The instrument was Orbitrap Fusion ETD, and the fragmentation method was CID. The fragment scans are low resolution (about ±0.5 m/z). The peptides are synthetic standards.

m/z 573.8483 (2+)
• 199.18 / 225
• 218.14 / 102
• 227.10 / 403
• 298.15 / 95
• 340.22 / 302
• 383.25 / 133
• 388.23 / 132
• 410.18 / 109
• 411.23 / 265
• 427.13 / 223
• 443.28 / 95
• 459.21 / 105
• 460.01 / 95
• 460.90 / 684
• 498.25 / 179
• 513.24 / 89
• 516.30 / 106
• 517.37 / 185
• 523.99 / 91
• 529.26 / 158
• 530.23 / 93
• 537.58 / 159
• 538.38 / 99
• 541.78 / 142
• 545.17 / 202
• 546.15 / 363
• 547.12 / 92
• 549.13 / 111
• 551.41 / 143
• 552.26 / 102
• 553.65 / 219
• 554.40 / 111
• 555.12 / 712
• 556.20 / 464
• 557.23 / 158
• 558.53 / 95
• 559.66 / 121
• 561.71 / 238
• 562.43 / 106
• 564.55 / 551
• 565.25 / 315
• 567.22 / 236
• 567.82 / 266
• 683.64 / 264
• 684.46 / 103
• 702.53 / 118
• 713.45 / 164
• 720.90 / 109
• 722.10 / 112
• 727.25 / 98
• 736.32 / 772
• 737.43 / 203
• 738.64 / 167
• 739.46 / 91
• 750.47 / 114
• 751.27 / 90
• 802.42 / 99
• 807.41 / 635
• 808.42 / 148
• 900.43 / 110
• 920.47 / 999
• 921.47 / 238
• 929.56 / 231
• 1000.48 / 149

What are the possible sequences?
1. ILLAYGQVAAK	very strong

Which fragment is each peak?
920.47 (y9) | 736.32 (y7) | 460.90 (y9 2+) | 807.41 (y8) | 564.55 (precursor-H2O 2+) | 227.10 (b2) | 340.22 (b3) | 411.23 (b4) | 921.47 (y9 13C) | 929.56 (b9) | 199.18 (a2) | 737.43 (y7 13C) | 517.37 (y10 2+) | 1000.48 (b10) | 808.42 (y8 13C) | 383.25 (a4) | 388.23 (y4) | 516.30 (y5) | 218.14 (y2)

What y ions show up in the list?
y2, y4, y5, y7, y8, y9 and y10.

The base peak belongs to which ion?
The signal at m/z 920.47 is annotated y9: the last 9 residues (LAYGQVAAK), charge 1+.